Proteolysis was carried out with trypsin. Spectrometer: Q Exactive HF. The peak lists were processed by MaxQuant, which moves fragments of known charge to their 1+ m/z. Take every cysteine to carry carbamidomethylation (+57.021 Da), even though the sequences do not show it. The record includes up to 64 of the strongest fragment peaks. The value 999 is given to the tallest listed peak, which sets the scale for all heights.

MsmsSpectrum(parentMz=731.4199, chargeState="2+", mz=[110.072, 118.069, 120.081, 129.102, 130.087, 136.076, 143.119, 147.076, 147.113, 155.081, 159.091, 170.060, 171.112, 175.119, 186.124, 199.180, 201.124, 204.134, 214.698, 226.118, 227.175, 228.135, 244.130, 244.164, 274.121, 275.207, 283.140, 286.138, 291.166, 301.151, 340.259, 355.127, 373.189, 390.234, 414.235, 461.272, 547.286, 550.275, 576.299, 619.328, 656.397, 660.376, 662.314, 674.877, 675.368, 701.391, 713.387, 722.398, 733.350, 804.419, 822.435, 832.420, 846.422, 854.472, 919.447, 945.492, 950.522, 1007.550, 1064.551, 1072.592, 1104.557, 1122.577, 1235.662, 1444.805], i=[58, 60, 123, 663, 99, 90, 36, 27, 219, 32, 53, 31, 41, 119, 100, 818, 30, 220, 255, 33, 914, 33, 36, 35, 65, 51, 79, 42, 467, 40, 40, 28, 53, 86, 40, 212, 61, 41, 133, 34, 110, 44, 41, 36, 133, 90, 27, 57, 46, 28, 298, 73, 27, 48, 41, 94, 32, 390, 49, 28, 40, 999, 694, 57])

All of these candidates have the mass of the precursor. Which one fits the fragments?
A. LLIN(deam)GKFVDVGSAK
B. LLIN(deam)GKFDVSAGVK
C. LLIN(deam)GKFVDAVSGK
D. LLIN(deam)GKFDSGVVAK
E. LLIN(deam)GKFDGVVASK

Candidate C: LLIN(deam)GKFVDAVSGK.

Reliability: very strong
Peak assignments: imm(F) (120.081) | y(1)-H2O (129.102) | y(1)-NH3 (130.087) | int(AV-CO) (143.119) | y(1) (147.113) | int(AV) (171.112) | y(2)-H2O (186.124) | a(2) (199.180) | y(2) (204.134) | int(VSG-H2O) (226.118) | b(2) (227.175) | int(VSG) (244.130) | int(IN(deam)G) (286.138) | y(3) (291.166) | int(N(deam)GK) (301.151) | b(3) (340.259) | y(4) (390.234) | int(IN(deam)GK) (414.235) | y(5) (461.272) | y(6) (576.299) | y(13)++ (674.877) | y(7) (675.368) | y(8)-H2O (804.419) | y(8) (822.435) | y(9) (950.522) | y(10) (1007.550) | y(11) (1122.577) | y(12) (1235.662)